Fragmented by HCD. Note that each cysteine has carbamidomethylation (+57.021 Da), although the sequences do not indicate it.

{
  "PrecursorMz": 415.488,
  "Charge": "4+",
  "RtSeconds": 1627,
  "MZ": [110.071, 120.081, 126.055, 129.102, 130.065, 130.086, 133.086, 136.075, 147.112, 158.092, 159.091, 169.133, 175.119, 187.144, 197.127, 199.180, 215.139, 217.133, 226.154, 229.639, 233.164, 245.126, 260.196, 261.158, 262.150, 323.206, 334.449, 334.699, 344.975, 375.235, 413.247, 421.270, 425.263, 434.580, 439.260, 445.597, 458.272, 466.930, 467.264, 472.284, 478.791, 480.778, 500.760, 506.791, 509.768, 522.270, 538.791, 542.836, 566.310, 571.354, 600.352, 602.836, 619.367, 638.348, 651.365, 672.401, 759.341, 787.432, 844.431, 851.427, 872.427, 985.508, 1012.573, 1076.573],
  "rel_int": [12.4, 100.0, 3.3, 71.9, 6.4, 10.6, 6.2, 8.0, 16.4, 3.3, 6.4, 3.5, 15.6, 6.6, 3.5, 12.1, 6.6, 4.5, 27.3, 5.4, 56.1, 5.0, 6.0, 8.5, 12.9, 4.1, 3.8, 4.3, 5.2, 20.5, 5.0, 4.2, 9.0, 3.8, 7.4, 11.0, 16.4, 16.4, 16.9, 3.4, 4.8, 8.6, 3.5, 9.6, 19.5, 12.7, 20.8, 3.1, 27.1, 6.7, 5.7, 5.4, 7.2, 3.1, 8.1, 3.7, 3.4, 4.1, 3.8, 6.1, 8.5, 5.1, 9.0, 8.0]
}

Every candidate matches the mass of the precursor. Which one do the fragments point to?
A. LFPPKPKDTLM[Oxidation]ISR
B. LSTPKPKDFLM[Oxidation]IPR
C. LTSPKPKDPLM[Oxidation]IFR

A = LFPPKPKDTLM[Oxidation]ISR. The matched b and y ions number 12 for A, 1 for B and 2 for C.

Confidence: 0.99
What each peak is:
y1 +R	175.119
y2 +S	262.150
y3 +I	375.235
y4 +M[Oxidation]	522.270
y7 +DTL	851.427
y9 +PK	1076.573
y9^2+	538.791
y10^2+ +K	602.836
y11^2+ +P	651.365
y11^3+	434.580
y12^3+ +P	466.930
b2 +LF	261.158
y1-NH3	158.092
y2-NH3	245.126
y4-CH4SO	458.272
y5-CH4SO	571.354
y6-CH4SO	672.401
y7-CH4SO	787.432
y9-CH4SO	1012.573
y9-CH4SO^2+	506.791
y11-CH4SO^2+	619.367
a2	233.164
int(TL-CO)	187.144
int(TL-H2O)	197.127
int(TL)	215.139
int(PK)	226.154
int(PPK)	323.206
immonium F	120.081
y12^3+ 13C	467.264